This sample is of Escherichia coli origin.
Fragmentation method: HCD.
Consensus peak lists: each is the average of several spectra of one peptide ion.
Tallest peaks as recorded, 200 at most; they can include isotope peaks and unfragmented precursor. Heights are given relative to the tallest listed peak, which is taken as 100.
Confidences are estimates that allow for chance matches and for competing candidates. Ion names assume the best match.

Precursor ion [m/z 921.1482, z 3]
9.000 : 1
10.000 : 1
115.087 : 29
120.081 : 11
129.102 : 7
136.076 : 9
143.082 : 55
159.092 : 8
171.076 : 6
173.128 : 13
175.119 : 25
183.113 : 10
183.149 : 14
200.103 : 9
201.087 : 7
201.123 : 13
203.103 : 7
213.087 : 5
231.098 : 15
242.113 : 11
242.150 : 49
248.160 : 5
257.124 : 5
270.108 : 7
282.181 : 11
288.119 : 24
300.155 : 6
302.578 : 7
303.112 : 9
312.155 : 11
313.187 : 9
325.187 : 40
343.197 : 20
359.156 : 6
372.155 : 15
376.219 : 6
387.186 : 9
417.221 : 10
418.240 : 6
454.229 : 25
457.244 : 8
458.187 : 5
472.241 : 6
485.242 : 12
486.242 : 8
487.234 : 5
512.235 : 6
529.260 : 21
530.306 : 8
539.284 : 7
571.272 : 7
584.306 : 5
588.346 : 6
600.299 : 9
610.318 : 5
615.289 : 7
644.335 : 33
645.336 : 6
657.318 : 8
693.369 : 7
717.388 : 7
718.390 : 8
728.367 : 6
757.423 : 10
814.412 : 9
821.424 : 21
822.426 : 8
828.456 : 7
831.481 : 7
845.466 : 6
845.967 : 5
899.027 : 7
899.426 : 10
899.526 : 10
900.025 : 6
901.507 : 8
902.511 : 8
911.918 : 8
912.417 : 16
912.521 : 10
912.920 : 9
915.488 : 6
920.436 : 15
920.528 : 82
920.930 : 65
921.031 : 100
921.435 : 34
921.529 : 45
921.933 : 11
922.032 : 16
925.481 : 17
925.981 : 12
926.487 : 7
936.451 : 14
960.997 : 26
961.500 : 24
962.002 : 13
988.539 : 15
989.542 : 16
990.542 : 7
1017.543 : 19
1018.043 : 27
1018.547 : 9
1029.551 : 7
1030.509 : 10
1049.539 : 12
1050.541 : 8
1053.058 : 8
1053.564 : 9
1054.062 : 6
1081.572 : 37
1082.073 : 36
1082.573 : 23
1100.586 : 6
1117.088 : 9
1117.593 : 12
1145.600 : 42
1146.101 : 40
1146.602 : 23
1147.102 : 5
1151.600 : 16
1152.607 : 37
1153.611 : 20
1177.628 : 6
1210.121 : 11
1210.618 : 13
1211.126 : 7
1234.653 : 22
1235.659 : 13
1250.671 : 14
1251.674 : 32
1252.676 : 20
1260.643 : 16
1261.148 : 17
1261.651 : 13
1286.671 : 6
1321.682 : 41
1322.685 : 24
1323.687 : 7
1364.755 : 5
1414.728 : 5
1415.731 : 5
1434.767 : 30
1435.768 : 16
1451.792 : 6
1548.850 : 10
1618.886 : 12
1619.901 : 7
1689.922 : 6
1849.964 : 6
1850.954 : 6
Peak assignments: 175.12 [y1], 417.22 [y3], 530.31 [y4], 693.37 [y5], 821.42 [y6], 936.45 [y7], 1049.54 [y8], 1177.63 [y9], 1234.65 [y10], 1321.68 [y11], 1434.77 [y12], 1618.89 [y14], 1689.92 [y15], 845.47 [y15^2], 1849.96 [y16], 925.48 [y16^2], 961.00 [y17^2], 1017.54 [y18^2], 1053.06 [y19^2], 1081.57 [y20^2], 1117.09 [y21^2], 1145.60 [y22^2], 1210.12 [y23^2], 1260.64 [y24^2], 143.08 [b1], 242.15 [b2], 343.20 [b3], 472.24 [b4], 529.26 [b5], 600.30 [b6], 657.32 [b7], 325.19 [b3-18], 454.23 [b4-18], 115.09 [a1], 173.13 [internal VT-28], 183.11 [internal VT-18], 200.10 [internal AGA], 201.12 [internal VT], 203.10 [internal TE-28], 213.09 [internal TE-18], 231.10 [internal TE], 257.12 [internal GAGA], 270.11 [internal TEG-18], 288.12 [internal TEG], 303.11 [internal AC(+57.02)A], 313.19 [internal AGAL], 359.16 [internal TEGA], 387.19 [internal VTEG], 136.08 [Y immonium], 822.43 [y6 iso1], 845.97 [y15^2 iso1], 925.98 [y16^2 iso1], 926.49 [y16^2 iso2], 961.50 [y17^2 iso1], 962.00 [y17^2 iso2], 1018.04 [y18^2 iso1], 1018.55 [y18^2 iso2], 1050.54 [y8 iso1], 1053.56 [y19^2 iso1], 1054.06 [y19^2 iso2], 1082.07 [y20^2 iso1], 1082.57 [y20^2 iso2], 1117.59 [y21^2 iso1], 1146.10 [y22^2 iso1], 1146.60 [y22^2 iso2], 1147.10 [y22^2 iso3], 1210.62 [y23^2 iso1], 1211.13 [y23^2 iso2], 1235.66 [y10 iso1], 1261.15 [y24^2 iso1], 1261.65 [y24^2 iso2], 1322.69 [y11 iso1], 1323.69 [y11 iso2], 1435.77 [y12 iso1], 1619.90 [y14 iso1], 1850.95 [y16 iso1]
What it could be:
1. (+43.01)-VVTEGAGALAC(+57.02)AALLSGKLDQYIQNR, 99%
Mods: carbamylation on the N-terminus and carbamidomethylation on C11
Chemical formula: C118H197N35O39S
Calculated monoisotopic mass: 2760.4229 Da
Matched intensity: 55%
Protein: L-threonine dehydratase catabolic TdcB (tdcB, P0AGF6)
Position in protein: 279-304
Stretches of unproven order: A13-L14, Q24-N25